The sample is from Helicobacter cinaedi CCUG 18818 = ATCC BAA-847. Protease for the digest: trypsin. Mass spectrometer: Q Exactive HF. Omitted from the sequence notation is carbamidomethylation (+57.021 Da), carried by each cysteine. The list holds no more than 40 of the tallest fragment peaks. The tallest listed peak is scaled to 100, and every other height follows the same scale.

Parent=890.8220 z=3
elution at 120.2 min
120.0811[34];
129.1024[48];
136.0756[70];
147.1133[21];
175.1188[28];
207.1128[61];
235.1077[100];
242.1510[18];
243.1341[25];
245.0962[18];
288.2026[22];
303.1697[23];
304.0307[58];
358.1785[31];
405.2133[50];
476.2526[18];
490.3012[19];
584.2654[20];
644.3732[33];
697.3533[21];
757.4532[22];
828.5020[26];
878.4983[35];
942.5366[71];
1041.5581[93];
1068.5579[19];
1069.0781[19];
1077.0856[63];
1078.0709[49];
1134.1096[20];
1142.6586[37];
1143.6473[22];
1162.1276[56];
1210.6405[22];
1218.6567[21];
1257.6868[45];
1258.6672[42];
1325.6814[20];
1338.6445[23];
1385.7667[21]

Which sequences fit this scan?
YAIGIAPNDKELKDSINAILNEIR
Reliability: 99%

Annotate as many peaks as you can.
{"136.0756": "immonium Y", "175.1188": "y1", "207.1128": "a2", "235.1077": "b2", "242.1510": "int. AIG", "243.1341": "int. EL", "288.2026": "y2", "405.2133": "b4", "584.2654": "int. PNDKE", "644.3732": "y5", "697.3533": "int. PNDKEL", "757.4532": "y6", "828.5020": "y7", "878.4983": "y15++", "942.5366": "y8", "1041.5581": "y18++", "1068.5579": "y19-NH3++", "1077.0856": "y19++", "1142.6586": "y10", "1162.1276": "y21++", "1218.6567": "y22++", "1257.6868": "y11", "1385.7667": "y12"}

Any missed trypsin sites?
No cut occurred after K10 and K13, so the count is 2.